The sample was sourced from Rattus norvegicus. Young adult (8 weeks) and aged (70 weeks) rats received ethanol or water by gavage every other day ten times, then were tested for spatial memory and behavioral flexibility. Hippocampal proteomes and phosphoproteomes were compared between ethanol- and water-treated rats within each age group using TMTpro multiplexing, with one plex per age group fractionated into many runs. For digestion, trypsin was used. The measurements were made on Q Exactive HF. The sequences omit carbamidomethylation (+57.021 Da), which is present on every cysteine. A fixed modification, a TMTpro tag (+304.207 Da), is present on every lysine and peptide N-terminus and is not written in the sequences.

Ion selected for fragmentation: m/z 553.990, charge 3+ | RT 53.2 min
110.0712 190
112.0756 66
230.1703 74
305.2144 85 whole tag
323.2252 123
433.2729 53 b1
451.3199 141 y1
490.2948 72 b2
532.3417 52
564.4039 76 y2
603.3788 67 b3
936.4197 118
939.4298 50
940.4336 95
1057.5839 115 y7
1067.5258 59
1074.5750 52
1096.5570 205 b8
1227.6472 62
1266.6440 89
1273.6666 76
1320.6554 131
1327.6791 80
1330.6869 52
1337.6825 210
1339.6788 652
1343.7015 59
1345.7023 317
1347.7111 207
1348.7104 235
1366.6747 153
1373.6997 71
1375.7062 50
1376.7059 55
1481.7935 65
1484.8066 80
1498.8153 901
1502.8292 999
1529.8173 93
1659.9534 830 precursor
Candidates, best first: {"QGLPATSDIK + a sodium ion in place of a proton (+21.982 Da) (site open)": "40%"}
Measured neutral mass: 1658.948 Da